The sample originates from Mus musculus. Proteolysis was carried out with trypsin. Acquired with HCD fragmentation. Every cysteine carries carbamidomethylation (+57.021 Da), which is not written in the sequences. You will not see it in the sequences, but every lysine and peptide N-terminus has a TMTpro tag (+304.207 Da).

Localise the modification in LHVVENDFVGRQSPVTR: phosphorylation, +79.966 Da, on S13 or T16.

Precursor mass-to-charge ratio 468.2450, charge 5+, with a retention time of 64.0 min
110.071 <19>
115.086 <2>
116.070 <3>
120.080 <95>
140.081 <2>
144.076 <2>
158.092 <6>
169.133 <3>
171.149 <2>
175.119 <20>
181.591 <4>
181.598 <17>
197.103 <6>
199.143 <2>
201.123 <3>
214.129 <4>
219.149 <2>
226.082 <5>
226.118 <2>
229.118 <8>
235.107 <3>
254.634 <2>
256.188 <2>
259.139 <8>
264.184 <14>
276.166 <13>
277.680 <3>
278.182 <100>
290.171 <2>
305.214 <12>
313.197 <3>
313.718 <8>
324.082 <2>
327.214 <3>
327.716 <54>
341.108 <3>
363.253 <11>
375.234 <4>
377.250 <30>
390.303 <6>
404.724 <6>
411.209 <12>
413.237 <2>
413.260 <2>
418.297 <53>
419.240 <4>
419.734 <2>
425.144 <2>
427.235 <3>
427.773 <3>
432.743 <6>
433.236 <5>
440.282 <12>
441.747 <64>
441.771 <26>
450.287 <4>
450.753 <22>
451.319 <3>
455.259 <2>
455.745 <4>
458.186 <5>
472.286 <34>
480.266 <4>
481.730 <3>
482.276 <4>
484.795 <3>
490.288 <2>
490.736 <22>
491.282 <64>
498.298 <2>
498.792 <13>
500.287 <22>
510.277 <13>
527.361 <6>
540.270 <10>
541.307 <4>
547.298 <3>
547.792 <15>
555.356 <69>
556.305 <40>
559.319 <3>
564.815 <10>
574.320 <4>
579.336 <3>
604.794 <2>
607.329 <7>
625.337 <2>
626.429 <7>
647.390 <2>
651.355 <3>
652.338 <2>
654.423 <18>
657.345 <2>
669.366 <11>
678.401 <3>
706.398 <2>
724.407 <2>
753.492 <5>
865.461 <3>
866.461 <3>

The ion evidence from y2 at 276.166, y3 at 375.234 and y4 at 472.286 matches a modified S13 and not a modification on T16. Modification site S13, peptide LHVVENDFVGRQS(ph)PVTR.

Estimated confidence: 99%
Annotated peaks: 278.182 (b2^2+) | 120.080 (imm(F)) | 555.356 (b2) | 441.747 (y8-H3PO4^2+) | 491.282 (y9-H3PO4^2+) | 327.716 (b3^2+) | 418.297 (b1) | 556.305 (b7^2+) | 472.286 (y4) | 377.250 (b4^2+) | 441.771 (b5^2+) | 490.736 (y8^2+) | 175.119 (y1) | 110.071 (imm(H)) | 654.423 (b3) | 547.792 (b7-NH3^2+) | 498.792 (b6^2+) | 276.166 (y2) | 305.214 (intact tag) | 669.366 (y6-H3PO4) | 540.270 (y9^2+) | 564.815 (y10-H3PO4^2+) | 259.139 (y2-NH3) | 229.118 (int(VE)) | 626.429 (a3) | 390.303 (a1) | 527.361 (a2) | 158.092 (y1-NH3) | 753.492 (b4) | 458.186 (int(VEND)) | 541.307 (y5-H3PO4) | 214.129 (int(GR)) | 375.234 (y3) | 313.197 (int(VGR)) | 201.123 (int(VT)) | 481.730 (y8-H2O^2+) | 547.298 (b7-H2O^2+) | 413.237 (y7-H3PO4^2+) | 455.259 (y4-NH3) | 199.143 (int(VV)) | 171.149 (int(VV-CO)) | 604.794 (y10-H2O^2+)